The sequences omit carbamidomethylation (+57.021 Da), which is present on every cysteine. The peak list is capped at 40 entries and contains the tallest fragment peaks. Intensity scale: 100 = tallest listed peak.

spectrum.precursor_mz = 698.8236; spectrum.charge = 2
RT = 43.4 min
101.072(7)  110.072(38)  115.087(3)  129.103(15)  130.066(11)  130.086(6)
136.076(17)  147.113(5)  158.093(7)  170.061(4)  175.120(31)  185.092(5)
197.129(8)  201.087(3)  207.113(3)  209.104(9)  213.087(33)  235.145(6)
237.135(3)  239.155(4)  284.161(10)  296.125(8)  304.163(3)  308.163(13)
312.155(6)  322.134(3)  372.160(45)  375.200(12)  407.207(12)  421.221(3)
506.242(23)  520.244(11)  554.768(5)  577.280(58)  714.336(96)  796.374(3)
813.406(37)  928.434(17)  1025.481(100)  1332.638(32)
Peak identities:
* 101.072 = immonium Q
* 110.072 = immonium H
* 158.093 = y1-NH3
* 175.120 = y1
* 185.092 = internal-PD-CO
* 197.129 = a2
* 201.087 = internal-AE
* 207.113 = b2-H2O
* 209.104 = internal-HA
* 213.087 = internal-PD
* 237.135 = internal-VH
* 304.163 = y2
* 308.163 = b3-CH4SO
* 312.155 = internal-PDV
* 372.160 = b3
* 375.200 = y3
* 407.207 = y7++
* 506.242 = y4
* 520.244 = b5-CH4SO
* 577.280 = y5
* 714.336 = y6
* 796.374 = y7-NH3
* 813.406 = y7
* 928.434 = y8
* 1025.481 = y9
Putative peptide: (-17.03)-QLM(+15.99)PDVHAMAER (99%)
PTMs: cyclisation to pyroglutamate on the N-terminus and oxidation on M3
Monoisotopic mass: 1395.6275 Da
Mass error: +3.7 ppm
Bond coverage: 9 of 11
Precursor neutral mass: 1395.633 Da
Residues the ladder does not order: Q1-M3

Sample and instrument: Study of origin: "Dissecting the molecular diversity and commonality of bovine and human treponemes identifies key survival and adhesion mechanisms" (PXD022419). Experimental condition: material: cell pellet. Enzyme used for proteolysis: trypsin. The instrument was Q Exactive.